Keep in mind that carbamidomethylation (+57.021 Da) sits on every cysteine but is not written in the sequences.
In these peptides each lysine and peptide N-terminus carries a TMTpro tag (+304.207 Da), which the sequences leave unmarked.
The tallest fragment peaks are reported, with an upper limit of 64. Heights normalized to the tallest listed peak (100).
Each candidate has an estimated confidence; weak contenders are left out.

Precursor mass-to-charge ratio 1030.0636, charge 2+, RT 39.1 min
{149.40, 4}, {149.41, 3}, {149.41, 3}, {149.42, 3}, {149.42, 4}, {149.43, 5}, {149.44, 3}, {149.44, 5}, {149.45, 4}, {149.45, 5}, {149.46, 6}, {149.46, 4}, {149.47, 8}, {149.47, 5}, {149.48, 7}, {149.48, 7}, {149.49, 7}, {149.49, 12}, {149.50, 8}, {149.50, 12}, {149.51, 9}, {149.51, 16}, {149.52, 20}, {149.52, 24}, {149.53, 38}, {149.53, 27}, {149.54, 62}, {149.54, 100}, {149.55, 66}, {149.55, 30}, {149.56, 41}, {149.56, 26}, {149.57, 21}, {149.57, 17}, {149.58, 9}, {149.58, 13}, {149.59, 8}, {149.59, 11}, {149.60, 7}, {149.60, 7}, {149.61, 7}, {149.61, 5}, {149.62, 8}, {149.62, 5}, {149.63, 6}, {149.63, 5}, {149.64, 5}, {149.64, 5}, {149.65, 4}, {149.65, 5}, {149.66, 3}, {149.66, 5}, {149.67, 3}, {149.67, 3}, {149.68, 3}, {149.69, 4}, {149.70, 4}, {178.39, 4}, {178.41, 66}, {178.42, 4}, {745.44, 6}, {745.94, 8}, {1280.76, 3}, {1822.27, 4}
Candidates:
#1 ANCEPQTYGIGLK [0.60]
Marked peaks: 1280.76 (y9)

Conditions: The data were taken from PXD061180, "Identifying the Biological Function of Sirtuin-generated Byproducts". Source species: Homo sapiens. Recorded for this sample: strain: HCT116; material: cell lysate; extract: soluble fraction after 48-58 °C heat gradient; multiplexed treatments: water control, O-acetyl-ADP-ribose, ADP-ribose, nicotinamide, NAD, AMP (1 mM each). The proteins had been digested by trypsin. Setup: Orbitrap Fusion Lumos, HCD.